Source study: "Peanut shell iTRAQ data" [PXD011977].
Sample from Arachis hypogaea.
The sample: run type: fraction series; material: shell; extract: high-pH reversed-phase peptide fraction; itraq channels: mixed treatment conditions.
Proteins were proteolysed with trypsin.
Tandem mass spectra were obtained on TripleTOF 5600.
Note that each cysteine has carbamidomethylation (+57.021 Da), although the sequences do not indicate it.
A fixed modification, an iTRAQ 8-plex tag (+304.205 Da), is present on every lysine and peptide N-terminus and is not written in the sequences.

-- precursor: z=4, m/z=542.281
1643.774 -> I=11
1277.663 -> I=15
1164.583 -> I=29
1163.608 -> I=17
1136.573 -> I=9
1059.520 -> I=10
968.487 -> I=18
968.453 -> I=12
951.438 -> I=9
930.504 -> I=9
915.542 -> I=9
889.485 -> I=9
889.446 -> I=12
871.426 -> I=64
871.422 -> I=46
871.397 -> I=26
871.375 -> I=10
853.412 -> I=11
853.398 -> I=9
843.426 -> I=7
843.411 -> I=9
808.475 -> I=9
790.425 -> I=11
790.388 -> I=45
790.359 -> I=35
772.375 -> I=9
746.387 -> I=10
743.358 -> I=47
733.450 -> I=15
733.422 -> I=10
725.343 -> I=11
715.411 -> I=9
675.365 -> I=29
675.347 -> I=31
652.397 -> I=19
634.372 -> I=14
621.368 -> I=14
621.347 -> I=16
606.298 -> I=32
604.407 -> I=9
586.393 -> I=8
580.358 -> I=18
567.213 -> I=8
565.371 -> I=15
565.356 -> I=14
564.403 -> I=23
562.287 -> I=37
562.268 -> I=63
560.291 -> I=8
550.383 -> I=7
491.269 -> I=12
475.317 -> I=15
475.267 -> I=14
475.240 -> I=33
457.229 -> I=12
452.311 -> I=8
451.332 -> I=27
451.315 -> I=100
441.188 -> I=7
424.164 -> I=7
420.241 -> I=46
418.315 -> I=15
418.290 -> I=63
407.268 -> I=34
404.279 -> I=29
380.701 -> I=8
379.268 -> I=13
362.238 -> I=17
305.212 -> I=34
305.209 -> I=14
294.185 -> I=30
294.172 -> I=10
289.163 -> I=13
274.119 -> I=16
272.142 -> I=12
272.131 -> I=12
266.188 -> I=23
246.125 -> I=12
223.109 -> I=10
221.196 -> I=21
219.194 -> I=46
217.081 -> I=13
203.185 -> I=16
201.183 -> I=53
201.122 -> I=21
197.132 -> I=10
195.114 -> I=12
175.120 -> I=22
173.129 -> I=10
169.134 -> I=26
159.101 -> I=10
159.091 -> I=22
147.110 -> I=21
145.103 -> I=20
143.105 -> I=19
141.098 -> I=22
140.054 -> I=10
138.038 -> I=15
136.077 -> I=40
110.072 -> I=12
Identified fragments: [(175.120, "y(1)"), (289.163, "y(2)"), (475.240, "y(3)"), (562.268, "y(4)"), (675.365, "y(5)"), (790.388, "y(6)"), (889.446, "y(7)"), (420.241, "b(1)"), (491.269, "b(2)"), (606.298, "b(3)"), (743.358, "b(4)"), (871.422, "b(5)"), (968.487, "b(6)"), (1164.583, "b(8)"), (1277.663, "b(9)"), (746.387, "b(11)^2"), (272.131, "y(2)-17"), (457.229, "y(3)-18"), (772.375, "y(6)-18"), (871.426, "y(7)-18"), (725.343, "b(4)-18"), (853.412, "b(5)-18"), (951.438, "b(6)-17"), (843.426, "a(5)"), (110.072, "H immonium"), (159.091, "W immonium"), (305.212, "whole tag")]
Sequence: N[Deamidated]AN[Deamidated]HQPPVLVDLSWNR
Estimated probability: 99%
Modifications: deamidation on N1 and deamidation on N3 | Chemical formula: C89[13C]7H148N27[15N]O29 | Cleavages seen: 14 of 15 | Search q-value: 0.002 | Residues the ladder does not order: P7-V8